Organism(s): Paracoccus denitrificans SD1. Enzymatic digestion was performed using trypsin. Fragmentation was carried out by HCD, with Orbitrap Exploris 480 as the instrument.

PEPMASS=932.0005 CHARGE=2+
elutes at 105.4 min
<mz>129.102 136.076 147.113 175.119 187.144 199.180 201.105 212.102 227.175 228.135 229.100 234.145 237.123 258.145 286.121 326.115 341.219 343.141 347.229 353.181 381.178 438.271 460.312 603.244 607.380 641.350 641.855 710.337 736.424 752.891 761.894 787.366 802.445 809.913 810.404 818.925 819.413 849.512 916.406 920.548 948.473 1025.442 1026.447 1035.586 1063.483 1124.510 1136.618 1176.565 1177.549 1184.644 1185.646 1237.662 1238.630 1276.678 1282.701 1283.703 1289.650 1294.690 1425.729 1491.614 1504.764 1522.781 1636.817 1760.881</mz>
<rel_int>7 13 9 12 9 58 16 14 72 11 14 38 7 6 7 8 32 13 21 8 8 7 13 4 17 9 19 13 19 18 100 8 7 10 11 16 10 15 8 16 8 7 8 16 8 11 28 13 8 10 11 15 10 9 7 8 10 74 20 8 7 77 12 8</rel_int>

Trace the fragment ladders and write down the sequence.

For precursor m/z 932.0005 and charge 2+: neutral mass 1861.986 Da.

y series (read from the C-terminus; start 19.018, water plus a proton):
y1 147.113: +128.095 = K
y2 234.145: +87.032 = S
y3 347.229: +113.084 = L/I
y4 460.312: +113.083 = L/I
y5 607.380: +147.068 = F
y6 736.424: +129.044 = E
y7 849.512: +113.088 = L/I
y8 920.548: +71.036 = A
y10 1136.618: +216.070 = maybe D + T, or E + S; order not shown
y11 1237.662: +101.044 = T
y12 1294.690: +57.028 = G
y13 1425.729: +131.039 = M
y14 1522.781: +97.052 = P
y15 1636.817: +114.036 = N
From the last y ion up to MH+: 226.18 = tentatively L/I + L/I

b series, N-terminal end first, starting from the mass of a proton (1.007):
b2 227.175: +226.168 = tentatively L/I + L/I
b3 341.219: +114.044 = N
b4 438.271: +97.052 = P

Together the steps give <gap 226.168>NPMGT<gap 216.070>ALEFLLSK, with each open stretch written as its mass. L = Leu or Ile.

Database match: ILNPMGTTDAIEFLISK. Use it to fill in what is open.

IL weighs 226.168, for the gap of 226.168.
TD weighs 216.075, for the gap of 216.070.
Total: 1861.986 Da calculated, 1861.986 Da from the precursor.

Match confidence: high, 99%
Peak identities: 147.113 (y1 +K); 234.145 (y2 +S); 347.229 (y3 +I); 460.312 (y4 +L); 607.380 (y5 +F); 736.424 (y6 +E); 849.512 (y7 +I); 920.548 (y8 +A); 1136.618 (y10 +TD); 1237.662 (y11 +T); 1294.690 (y12 +G); 1425.729 (y13 +M); 1522.781 (y14 +P); 761.894 (y14(2+)); 1636.817 (y15 +N); 227.175 (b2 +IL); 341.219 (b3 +N); 438.271 (b4 +P); 129.102 (y1-H2O); 1276.678 (y12-H2O); 1504.764 (y14-H2O); 752.891 (y14-H2O(2+)); 809.913 (y15-H2O(2+)); 199.180 (a2); 201.105 (int(PM-CO)); 212.102 (int(NP)); 228.135 (int(LN)); 229.100 (int(PM)); 286.121 (int(PMG)); 343.141 (int(NPM)); 603.244 (int(PMGTTD))